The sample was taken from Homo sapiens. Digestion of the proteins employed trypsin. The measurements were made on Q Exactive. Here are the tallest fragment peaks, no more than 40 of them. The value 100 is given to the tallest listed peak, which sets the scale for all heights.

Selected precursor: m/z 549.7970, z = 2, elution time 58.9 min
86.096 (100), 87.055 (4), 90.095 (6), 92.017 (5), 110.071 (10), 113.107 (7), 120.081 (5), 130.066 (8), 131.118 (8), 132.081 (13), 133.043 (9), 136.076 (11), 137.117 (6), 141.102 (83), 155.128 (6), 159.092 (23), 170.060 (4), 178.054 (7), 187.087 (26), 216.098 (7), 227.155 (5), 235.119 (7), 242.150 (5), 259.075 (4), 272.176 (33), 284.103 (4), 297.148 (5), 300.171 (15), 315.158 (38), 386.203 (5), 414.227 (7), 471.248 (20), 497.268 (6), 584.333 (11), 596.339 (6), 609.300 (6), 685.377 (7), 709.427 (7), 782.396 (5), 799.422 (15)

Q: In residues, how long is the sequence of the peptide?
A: 9 residues in total.

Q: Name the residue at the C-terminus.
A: K (lysine).

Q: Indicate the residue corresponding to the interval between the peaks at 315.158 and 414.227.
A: They sit 99.069 apart, and that matches valine (V) (residue mass 99.068).

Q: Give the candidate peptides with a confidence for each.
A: LWNTLGVC(cam)K(+8) (prob. 99%)

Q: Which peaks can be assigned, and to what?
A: y1+ +K(+8) = 155.128 | y2+ +C(cam) = 315.158 | y3+ +V = 414.227 | y4+ +G = 471.248 | y5+ +L = 584.333 | y7+ +NT = 799.422 | b2+ +LW = 300.171 | y1-H2O+ = 137.117 | y2-H2O+ = 297.148 | y7-NH3+ = 782.396 | a2+ = 272.176 | internal NT = 216.098 | internal NTLG = 386.203 | imm. L/I = 86.096 | imm. N = 87.055 | imm. C(cam) = 133.043 | imm. W = 159.092

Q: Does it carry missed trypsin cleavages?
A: There are none.

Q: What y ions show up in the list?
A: y1, y2, y3, y4, y5 and y7.

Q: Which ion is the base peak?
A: m/z 86.096 is imm. L/I: the immonium ion of leucine or isoleucine.